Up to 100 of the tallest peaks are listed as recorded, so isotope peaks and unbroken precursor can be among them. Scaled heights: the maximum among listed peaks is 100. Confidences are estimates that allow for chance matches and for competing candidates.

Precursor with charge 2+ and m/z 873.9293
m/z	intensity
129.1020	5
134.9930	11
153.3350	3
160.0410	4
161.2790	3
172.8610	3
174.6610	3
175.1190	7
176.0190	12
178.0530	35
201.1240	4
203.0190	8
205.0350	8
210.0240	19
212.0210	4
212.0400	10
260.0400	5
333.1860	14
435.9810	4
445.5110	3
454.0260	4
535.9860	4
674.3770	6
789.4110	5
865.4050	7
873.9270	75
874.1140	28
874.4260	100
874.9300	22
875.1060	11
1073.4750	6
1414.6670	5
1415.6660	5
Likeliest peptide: EVDRTLEDDIIDSAR
Confidence: probable
Other possibilities: nothing close
Modifications: none; Molecular formula: C71H119N21O30; Precursor mass error: +0.5 ppm; Intensity explained: 56%; Backbone bonds with an ion: 4 of 14; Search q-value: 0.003; Order not shown by the fragments: E1-D8, I10-D12, S13-A14
Fragment ions: [(175.1190, "y1+"), (333.1860, "y3+"), (674.3770, "y6+"), (789.4110, "y7+"), (1073.4750, "b9+"), (1414.6670, "b12+"), (201.1240, "a2+"), (873.9270, "p++"), (874.4260, "p++ isotope"), (874.9300, "p++ 2nd isotope"), (1415.6660, "b12+ isotope")]

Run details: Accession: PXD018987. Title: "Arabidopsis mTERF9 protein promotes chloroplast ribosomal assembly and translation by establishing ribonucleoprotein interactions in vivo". The sample analysed here came from Arabidopsis thaliana. The digesting enzyme was trypsin. Analysis was carried out on Q Exactive.